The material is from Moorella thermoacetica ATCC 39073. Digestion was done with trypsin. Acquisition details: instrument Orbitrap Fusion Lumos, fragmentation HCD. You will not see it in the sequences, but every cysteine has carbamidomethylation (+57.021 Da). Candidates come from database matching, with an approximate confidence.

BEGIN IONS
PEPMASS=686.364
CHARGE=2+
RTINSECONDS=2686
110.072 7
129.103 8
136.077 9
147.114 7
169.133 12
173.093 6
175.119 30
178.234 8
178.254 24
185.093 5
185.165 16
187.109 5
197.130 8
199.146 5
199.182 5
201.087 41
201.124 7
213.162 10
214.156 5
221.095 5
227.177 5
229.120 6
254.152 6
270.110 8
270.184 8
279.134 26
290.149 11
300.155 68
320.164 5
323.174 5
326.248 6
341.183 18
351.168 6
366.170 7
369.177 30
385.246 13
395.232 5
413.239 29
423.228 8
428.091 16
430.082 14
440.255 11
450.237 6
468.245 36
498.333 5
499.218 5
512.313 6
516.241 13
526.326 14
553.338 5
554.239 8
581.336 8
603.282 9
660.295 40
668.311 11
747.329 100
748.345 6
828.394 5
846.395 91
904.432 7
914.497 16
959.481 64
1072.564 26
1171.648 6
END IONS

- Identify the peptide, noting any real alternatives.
  AEVILVSGSPEDR, probability 90%

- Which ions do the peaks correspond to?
  173.09 → a2
175.12 → y1
185.09 → internal-SP
185.17 → internal-VI-CO
187.11 → internal-VS
199.18 → internal-IL-CO
201.09 → b2
201.12 → internal-EV-CO
213.16 → internal-VI
227.18 → internal-IL
229.12 → internal-EV
290.15 → y2
300.16 → b3
385.25 → a4
395.23 → b4-H2O
413.24 → b4
498.33 → a5
499.22 → y4-NH3
516.24 → y4
526.33 → b5
660.30 → y6
747.33 → y7
846.40 → y8
959.48 → y9
1072.56 → y10

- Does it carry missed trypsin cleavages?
  None.

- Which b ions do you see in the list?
  b2, b3, b4 and b5.

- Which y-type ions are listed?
  y1, y2, y4, y6, y7, y8, y9 and y10.

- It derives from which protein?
  Valine--tRNA ligase (valS, Q2RL27), residues 751 to 763 (shared; other genes: 1).